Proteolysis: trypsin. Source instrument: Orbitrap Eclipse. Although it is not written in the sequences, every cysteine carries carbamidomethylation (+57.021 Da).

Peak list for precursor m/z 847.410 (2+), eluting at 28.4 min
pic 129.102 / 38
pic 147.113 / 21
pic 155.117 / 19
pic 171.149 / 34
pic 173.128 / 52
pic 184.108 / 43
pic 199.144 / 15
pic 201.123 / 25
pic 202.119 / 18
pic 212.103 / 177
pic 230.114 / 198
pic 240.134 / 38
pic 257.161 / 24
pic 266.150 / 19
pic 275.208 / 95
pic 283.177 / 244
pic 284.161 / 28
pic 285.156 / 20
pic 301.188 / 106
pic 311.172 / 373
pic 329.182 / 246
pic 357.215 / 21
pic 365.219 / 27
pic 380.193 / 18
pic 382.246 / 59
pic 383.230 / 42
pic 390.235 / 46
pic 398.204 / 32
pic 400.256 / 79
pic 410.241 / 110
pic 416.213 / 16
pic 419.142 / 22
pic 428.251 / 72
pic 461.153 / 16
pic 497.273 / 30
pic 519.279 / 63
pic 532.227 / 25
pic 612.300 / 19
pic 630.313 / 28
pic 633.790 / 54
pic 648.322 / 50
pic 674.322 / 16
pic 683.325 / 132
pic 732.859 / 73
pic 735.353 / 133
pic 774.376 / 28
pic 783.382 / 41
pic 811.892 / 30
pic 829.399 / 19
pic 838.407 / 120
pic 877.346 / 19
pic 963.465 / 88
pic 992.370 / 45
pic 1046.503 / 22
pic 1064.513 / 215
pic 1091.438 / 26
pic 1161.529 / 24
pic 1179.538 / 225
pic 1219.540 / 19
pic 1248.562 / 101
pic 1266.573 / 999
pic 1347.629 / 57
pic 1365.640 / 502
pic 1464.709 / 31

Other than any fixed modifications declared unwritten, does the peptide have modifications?
No.

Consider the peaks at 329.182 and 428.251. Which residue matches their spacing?
The peaks are 99.069 apart, matching valine (V) with residue mass 99.068.

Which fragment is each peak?
1266.573,y11
1365.640,y12
311.172,b4-H2O
329.182,b4
1179.538,y10
1064.513,y9
230.114,b3
212.103,b3-H2O
735.353,y6
683.325,y12²⁺
838.407,parent-H2O²⁺
410.241,b5-H2O
301.188,a4
1248.562,y11-H2O
275.208,y2
963.465,y8
400.256,a5
732.859,y13²⁺
428.251,b5
519.279,y4
1347.629,y12-H2O
633.790,y11²⁺
173.128,int(TV-CO)
648.322,y5
390.235,y3
783.382,y14²⁺
129.102,y1-H2O
171.149,int(VV-CO)
1464.709,y13
497.273,b6-H2O
811.892,y15²⁺
774.376,y14-H2O²⁺
630.313,b7
201.123,int(TV)
1161.529,y10-H2O
419.142,int(SDTD)
1046.503,b11
147.113,y1
357.215,int(GTVV)
612.300,b7-H2O
202.119,a3
674.322,y12-H2O²⁺
461.153,int(SEED)
199.144,int(VV)

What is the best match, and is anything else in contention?
AGTVVSDTDLSEEDKK 0.99